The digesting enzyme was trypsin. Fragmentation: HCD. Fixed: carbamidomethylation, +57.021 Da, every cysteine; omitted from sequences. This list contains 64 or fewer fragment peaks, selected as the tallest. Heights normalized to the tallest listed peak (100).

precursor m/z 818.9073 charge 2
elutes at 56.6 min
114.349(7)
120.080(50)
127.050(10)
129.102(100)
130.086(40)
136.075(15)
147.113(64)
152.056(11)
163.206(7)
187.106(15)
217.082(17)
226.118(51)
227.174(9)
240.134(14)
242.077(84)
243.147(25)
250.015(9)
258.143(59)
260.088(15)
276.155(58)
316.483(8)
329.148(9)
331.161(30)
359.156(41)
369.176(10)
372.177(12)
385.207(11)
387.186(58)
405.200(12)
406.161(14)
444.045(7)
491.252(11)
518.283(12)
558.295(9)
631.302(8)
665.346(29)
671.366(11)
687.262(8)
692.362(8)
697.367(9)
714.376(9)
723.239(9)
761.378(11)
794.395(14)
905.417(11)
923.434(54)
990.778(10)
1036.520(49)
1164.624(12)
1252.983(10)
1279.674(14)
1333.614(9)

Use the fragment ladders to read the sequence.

The neutral mass calculated from the precursor m/z 818.9073 and charge 2+ is 1635.800 Da.

y ladder (C-terminus first), start = water + proton (19.018):
y1 147.113: +128.095 = K
y2 276.155: +129.042 = E
y3 405.200: +129.045 = E
y4 518.283: +113.083 = L/I
y5 665.346: +147.063 = F
y6 794.395: +129.049 = E
y7 923.434: +129.039 = E
y8 1036.520: +113.086 = L/I
y9 1164.624: +128.104 = K
Subtract the last y ion from the whole peptide (MH+): 472.18 = residues not identified by this step

The b series is read from the N-terminus and starts from a proton (1.007):
b2 260.088: +259.081 = possibly C(+57.02) + V, or M + Q
b3 359.156: +99.068 = V
b 714.376: +355.220 = residues not identified by this step

Joining the ladders at b 359.156 and y 1164.624: 114.03 = N

The steps fix <259.081>VNKLEEFLEEK, where a mass stands for residues that they leave open. Mass does not tell L from I, so L stands for either.

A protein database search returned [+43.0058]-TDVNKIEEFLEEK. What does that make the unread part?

259.081 Da is [+43.0058]-TD, whose residues add up to 259.080.
Calculated mass 1635.799 Da; observed 1635.800 Da.

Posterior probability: 99%
Fragment ions:
Imm-F: 120.080
y1-H2O: 129.102
y1-NH3: 130.086
y1: 147.113
b2-H2O: 242.077
int(NK): 243.147
y2-H2O: 258.143
b2: 260.088
y2: 276.155
int(DVN): 329.148
a3: 331.161
b3: 359.156
int(IEE): 372.177
y3-H2O: 387.186
y3: 405.200
int(EEF): 406.161
y4: 518.283
y5: 665.346
b6: 714.376
y6: 794.395
y7-H2O: 905.417
y7: 923.434
y8: 1036.520
y9: 1164.624